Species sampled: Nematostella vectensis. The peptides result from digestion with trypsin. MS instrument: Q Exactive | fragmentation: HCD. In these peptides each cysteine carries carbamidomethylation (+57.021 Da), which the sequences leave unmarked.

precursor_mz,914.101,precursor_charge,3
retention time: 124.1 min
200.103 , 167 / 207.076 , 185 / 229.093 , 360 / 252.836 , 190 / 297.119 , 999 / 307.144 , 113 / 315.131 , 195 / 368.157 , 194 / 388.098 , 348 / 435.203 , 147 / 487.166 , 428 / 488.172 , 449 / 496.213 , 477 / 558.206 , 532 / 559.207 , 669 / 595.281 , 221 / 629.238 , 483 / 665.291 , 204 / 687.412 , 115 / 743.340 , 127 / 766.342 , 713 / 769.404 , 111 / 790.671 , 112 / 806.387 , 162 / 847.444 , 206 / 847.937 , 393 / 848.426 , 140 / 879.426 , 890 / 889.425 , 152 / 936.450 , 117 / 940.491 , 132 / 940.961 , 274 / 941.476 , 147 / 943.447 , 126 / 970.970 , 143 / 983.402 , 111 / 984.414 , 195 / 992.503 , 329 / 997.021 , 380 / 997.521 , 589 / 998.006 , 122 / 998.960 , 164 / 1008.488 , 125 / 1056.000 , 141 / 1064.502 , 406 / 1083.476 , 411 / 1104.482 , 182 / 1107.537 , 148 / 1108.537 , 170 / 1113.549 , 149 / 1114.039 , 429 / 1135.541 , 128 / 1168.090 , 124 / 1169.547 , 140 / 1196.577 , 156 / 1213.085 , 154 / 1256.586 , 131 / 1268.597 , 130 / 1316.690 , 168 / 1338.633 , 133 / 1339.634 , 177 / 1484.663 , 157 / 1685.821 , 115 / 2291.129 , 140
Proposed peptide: EGQAQVLECLKDN[+0.9840]FDILTTECQK, probability 95%
PTMs: deamidation on N13
Formula: C115H186N30O43S2
Calculated monoisotopic mass: 2739.2731 Da
Backbone bonds with an ion: 11 of 22
Fragment ions:
b3-H2O	297.12
y7	879.43
y6	766.34
b5-H2O	496.21
y18++	1114.04
y17++	1064.50
y8	992.50
b6-H2O	595.28
y5	665.29
b3	315.13
b4-H2O	368.16
y9 13C	1108.54
y16-H2O++	998.96
y12	1484.66
y9	1107.54
y3	435.20
y19-NH3++	1169.55
y15++	943.45